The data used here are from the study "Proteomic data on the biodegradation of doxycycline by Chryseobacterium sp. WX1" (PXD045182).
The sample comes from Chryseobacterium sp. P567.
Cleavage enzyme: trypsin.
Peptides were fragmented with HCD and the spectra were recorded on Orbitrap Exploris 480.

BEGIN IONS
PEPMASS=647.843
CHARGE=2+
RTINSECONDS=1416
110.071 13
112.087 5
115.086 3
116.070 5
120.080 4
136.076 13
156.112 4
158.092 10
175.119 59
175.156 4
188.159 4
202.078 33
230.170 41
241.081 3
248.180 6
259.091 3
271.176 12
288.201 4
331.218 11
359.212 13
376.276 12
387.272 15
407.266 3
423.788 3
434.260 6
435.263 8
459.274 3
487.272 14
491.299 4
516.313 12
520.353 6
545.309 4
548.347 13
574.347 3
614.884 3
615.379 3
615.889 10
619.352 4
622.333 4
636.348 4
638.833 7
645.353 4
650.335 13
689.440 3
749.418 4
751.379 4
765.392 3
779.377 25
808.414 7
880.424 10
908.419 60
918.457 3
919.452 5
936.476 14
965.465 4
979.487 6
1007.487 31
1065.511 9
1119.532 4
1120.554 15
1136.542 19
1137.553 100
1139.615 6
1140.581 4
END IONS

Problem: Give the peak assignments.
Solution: 175.12 = y1+; 288.20 = y2+; 387.27 = y3+; 516.31 = y4+; 645.35 = y5+; 808.41 = y6+; 936.48 = y7+; 359.21 = b1+; 487.27 = b2+; 650.34 = b3+; 779.38 = b4+; 908.42 = b5+; 1007.49 = b6+; 158.09 = y1-NH3+; 271.18 = y2-NH3+; 919.45 = y7-NH3+; 331.22 = a1+; 459.27 = a2+; 622.33 = a3+; 751.38 = a4+; 880.42 = a5+; 979.49 = a6+; 638.83 = precursor-H2O++; 241.08 = int. EE-H2O; 259.09 = int. EE; 112.09 = imm R-NH3; 136.08 = imm Y; 230.17 = cleaved tag

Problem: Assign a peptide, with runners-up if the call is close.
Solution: [TMT6plex]-Q[Deamidated]QYEEVLR, 0.99

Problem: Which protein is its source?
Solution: Phenylacetic acid degradation bifunctional protein PaaZ (paaZ, A0AAD0YY87, Chryseobacterium indologenes), residues 341 to 348.

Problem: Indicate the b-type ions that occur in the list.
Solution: b1, b2, b3, b4, b5 and b6.

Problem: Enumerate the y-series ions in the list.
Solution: y1, y2, y3, y4, y5, y6 and y7.

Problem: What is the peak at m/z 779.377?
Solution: For m/z 779.377, the assignment is b4+: the first 4 residues (QQYE), charge 1+.